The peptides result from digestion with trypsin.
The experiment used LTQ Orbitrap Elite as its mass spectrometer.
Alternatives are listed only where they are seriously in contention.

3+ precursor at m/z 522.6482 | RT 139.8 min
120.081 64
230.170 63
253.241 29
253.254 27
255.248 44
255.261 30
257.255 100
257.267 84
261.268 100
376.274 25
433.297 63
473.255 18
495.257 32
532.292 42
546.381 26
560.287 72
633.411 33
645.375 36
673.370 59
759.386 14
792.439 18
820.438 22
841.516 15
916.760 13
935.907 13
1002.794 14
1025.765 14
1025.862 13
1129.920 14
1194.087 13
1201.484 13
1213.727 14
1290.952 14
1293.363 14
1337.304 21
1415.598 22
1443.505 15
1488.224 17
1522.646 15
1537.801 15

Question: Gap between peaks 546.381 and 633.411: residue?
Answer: A residue mass of 87.032, that of serine (S), matches the observed gap of 87.030.

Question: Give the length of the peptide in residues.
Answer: 10 amino acid residues.

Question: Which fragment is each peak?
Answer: y1 +K[+229.1629] at 376.274, y2 +G at 433.297, y3 +L at 546.381, y4 +S at 633.411, b2 +[+229.1629]-EN at 473.255, b3 +S at 560.287, b4 +L at 673.370, b5 +F at 820.438, a3 at 532.292, a4 at 645.375, a5 at 792.439, immonium F at 120.081, cleaved tag at 230.170

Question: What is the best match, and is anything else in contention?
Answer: [+229.1629]-ENSLFISLGK[+229.1629] (99%)

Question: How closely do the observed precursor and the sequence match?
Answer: Theoretical m/z 522.6483; mass error -0.2 ppm.

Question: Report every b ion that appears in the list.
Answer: b2, b3, b4 and b5.

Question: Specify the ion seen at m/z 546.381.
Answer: Ion: y3. m/z: 546.381. Corresponds to the last 3 residues (LGK), charge 1+.

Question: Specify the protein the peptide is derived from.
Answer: Acyl-coenzyme A oxidase (MGAL_10B014494, A0A8B6F498), residues 510 to 519.